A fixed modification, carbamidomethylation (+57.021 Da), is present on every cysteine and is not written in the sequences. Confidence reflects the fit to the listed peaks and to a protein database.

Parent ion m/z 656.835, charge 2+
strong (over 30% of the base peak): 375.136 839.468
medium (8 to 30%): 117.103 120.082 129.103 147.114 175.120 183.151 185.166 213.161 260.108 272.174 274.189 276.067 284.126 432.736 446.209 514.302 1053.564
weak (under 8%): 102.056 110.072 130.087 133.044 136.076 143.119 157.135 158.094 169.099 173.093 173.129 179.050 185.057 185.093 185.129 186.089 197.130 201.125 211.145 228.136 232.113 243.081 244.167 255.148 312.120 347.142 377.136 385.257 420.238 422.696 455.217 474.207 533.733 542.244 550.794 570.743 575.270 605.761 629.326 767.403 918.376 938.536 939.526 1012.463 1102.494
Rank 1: VCDVPLDQ[Deamidated]LPR, 99%
Monoisotopic mass: 1311.6493 Da
Backbone bonds with an ion: 8 of 10
Neutral mass: 1311.655 Da
Peak labels: 175.120 is y1 +R, 272.174 is y2 +P, 385.257 is y3 +L, 514.302 is y4 +Q[Deamidated], 629.326 is y5 +D, 839.468 is y7 +PL, 420.238 is y7(2+), 938.536 is y8 +V, 1053.564 is y9 +D, 260.108 is b2 +VC, 375.136 is b3 +D, 474.207 is b4 +V, 158.094 is y1-NH3, 255.148 is y2-NH3, 232.113 is a2, 347.142 is a3, 446.209 is a4, 183.151 is int. PL-CO, 197.130 is int. VP, 211.145 is int. PL, 276.067 is int. CD, 455.217 is int. PLDQ[Deamidated], 133.044 is immonium C(cam)

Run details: Taxonomy: Homo sapiens. Sample details: method: Q Exactive, LC-MS/MS. The proteins were cleaved with trypsin. How were the ions fragmented? By HCD.